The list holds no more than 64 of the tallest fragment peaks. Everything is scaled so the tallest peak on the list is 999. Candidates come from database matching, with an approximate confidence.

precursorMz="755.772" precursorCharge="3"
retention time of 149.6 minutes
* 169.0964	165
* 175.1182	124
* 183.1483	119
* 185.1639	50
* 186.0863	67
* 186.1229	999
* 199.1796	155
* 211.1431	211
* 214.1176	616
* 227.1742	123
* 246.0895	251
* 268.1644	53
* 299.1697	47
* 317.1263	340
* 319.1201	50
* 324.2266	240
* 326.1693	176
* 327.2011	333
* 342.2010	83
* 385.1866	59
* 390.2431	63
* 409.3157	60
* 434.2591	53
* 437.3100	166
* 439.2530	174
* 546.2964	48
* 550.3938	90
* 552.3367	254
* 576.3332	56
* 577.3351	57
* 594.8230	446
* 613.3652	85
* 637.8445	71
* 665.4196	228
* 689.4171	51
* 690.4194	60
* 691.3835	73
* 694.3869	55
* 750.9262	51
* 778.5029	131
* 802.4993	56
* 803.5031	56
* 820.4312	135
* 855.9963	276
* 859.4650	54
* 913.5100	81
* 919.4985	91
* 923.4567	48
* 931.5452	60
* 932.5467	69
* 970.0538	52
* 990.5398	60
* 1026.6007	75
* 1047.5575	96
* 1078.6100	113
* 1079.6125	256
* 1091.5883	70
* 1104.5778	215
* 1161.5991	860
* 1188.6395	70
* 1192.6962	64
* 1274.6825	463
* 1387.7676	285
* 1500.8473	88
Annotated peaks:
m/z 175.1182: y1
m/z 183.1483: int PL-CO
m/z 186.0863: int GGA
m/z 186.1229: a2
m/z 199.1796: int LL-CO
m/z 211.1431: int PL
m/z 214.1176: b2
m/z 227.1742: int LL
m/z 324.2266: int PLL
m/z 326.1693: int LDP
m/z 327.2011: b3
m/z 342.2010: int LLD
m/z 390.2431: y3
m/z 437.3100: int PLLL
m/z 439.2530: int LLDP
m/z 550.3938: int PLLLL
m/z 637.8445: y13^2
m/z 691.3835: y6
m/z 694.3869: y14^2
m/z 750.9262: y15^2
m/z 820.4312: y7
m/z 855.9963: y17^2
m/z 913.5100: y18^2
m/z 919.4985: y8
m/z 970.0538: y19^2
m/z 990.5398: y9
m/z 1026.6007: y20^2
m/z 1047.5575: y10
m/z 1104.5778: y11
m/z 1161.5991: y12
m/z 1274.6825: y13
m/z 1387.7676: y14
m/z 1500.8473: y15
Likeliest peptide: NVLLDPLLLLGGGAVEMAVSKR, probability 0.99
Bond coverage: 16 of 21
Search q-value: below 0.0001
From protein: T-complex protein 1 subunit gamma (CCT3, A0A671URF2)
Residues: 399-420
Species: Sparus aurata
Precursor neutral mass: 2264.294 Da
Residues the ladder does not order: N1-V2, P6-L7, M17-V19, S20-K21

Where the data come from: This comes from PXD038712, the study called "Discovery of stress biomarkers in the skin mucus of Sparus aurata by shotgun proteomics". The biological material was derived from Sparus aurata. Conditions of this sample: material: skin mucus; treatment: hypoxia. Digested with trypsin. Mass spectrometer: Q Exactive.